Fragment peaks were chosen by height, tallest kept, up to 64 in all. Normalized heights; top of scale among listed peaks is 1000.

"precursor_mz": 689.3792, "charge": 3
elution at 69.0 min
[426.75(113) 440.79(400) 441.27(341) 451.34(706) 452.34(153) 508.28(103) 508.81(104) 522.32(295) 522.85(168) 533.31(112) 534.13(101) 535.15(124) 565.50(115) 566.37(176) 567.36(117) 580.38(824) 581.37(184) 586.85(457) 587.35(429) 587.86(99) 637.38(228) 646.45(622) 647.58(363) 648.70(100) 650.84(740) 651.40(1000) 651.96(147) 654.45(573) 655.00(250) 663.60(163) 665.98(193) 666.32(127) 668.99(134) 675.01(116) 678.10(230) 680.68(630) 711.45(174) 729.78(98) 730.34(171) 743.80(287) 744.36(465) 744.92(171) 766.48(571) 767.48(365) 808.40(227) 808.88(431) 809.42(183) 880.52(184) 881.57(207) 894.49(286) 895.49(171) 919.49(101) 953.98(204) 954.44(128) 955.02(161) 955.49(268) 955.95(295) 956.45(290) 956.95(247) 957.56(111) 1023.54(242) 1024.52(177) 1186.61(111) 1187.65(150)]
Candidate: (+304.21)-EVLPHYEQWEK(+304.21) (prob. 99%)
Chemical formula: C84[13C]14H146N18[15N]4O26
Precursor error: +1.4 ppm
Share of listed intensity explained: 41%
Backbone bonds with an ion: 8 of 10
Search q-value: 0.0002
Fragment annotation:
  580.38 y(2)
  650.84 b(8)^2+
  451.34 y(1)
  646.45 b(3)
  766.48 y(3)
  744.36 b(9)^2+
  586.85 b(7)^2+
  808.88 b(10)^2+
  440.79 b(5)^2+
  522.32 b(6)^2+
  894.49 y(4)
  1023.54 y(5)
  581.37 y(2) isotope
  880.52 b(5)
  1024.52 y(5) isotope
  895.49 y(4) isotope
  452.34 y(1) isotope
  533.31 b(2)
  1186.61 y(6)

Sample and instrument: Taxonomy: Streptomyces formicae. Conditions of this sample: material: whole-cell biomass; medium: SFM agar; time: 5 days growth. The proteins had been digested by trypsin. The fragmentation method was CID, and the measurements were made on Orbitrap Eclipse. Fragment tolerance: 0.5 m/z.